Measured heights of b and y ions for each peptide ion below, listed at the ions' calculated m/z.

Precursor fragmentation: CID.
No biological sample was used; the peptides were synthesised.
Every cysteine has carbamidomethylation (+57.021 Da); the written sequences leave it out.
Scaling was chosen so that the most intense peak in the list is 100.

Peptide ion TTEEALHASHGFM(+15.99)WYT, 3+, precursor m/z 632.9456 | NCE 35
203.103 2 b2
283.129 2 y2
332.145 1 b3
391.688 1 b7(2+)
427.206 1 b8(2+)
461.188 1 b4
469.208 1 y3
479.200 1 y7(2+)
532.225 1 b5
539.252 10 b10(2+)
567.762 2 b11(2+)
616.244 2 y4
626.764 12 y10(2+)
641.297 1 b12(2+)
645.309 1 b6
683.306 1 y11(2+)
714.814 17 b13(2+)
718.824 1 y12(2+)
763.312 1 y5
782.368 1 b7
783.346 1 y13(2+)
807.854 67 b14(2+)
820.333 1 y6
847.867 9 y14(2+)
853.405 1 b8
889.386 100 b15(2+)
898.391 1 y15(2+)
940.437 1 b9
957.392 1 y7
1077.496 1 b10
1115.462 1 y9
1134.517 1 b11
1281.586 1 b12

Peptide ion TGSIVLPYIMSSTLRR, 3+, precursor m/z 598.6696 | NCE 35
175.119 1 y1
222.656 1 y3(2+)
246.108 3 b3
273.180 1 y4(2+)
331.220 2 y2
359.193 4 b4
360.212 1 y6(2+)
444.304 1 y3
458.261 4 b5
482.274 1 y8(2+)
545.352 1 y4
571.345 2 b6
612.332 22 y10(2+)
632.384 1 y5
668.874 49 y11(2+)
718.408 100 y12(2+)
719.416 15 y6
774.950 28 y13(2+)
810.445 1 b15(2+)
818.466 25 y14(2+)
831.461 1 b8
846.977 4 y15(2+)
850.456 1 y7
944.545 1 b9
963.540 1 y8
1126.604 1 y9
1223.656 1 y10
1249.650 1 b12
1435.809 1 y12

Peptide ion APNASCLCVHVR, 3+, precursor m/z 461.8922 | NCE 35
169.097 5 b2
175.119 2 y1
206.127 1 y3(2+)
255.661 2 y4(2+)
274.187 4 y2
283.140 3 b3
335.676 4 y5(2+)
354.177 6 b4
392.218 4 y6(2+)
411.246 12 y3
472.234 6 y7(2+)
510.315 9 y4
515.750 50 y8(2+)
551.268 32 y9(2+)
555.745 2 b10(2+)
601.240 3 b6
605.279 1 b11(2+)
608.290 100 y10(2+)
656.816 12 y11(2+)
670.345 7 y5
714.324 2 b7
783.429 3 y6
874.355 1 b8
943.460 1 y7
973.423 1 b9
1030.492 1 y8
1101.529 1 y9

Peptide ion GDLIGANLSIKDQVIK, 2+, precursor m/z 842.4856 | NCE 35
260.197 5 y2
286.140 9 b3
359.265 3 y3
399.224 4 b4
456.245 3 b5
487.324 23 y4
522.327 1 y9(2+)
527.282 6 b6
541.814 1 b11(2+)
579.348 7 y10(2+)
599.327 1 b12(2+)
602.351 24 y5
614.867 11 y11(2+)
641.325 7 b7
643.377 56 y12(2+)
663.357 4 b13(2+)
699.919 43 y13(2+)
712.891 14 b14(2+)
730.446 35 y6
754.409 19 b8
756.461 100 y14(2+)
769.433 6 b15(2+)
813.975 5 y15(2+)
843.530 1 y7
930.562 77 y8
954.525 7 b10
1043.646 36 y9
1082.620 3 b11
1157.689 50 y10
1197.647 43 b12
1228.726 19 y11
1285.747 94 y12
1325.706 8 b13
1398.832 5 y13
1424.774 29 b14
1511.916 1 y14
1537.858 22 b15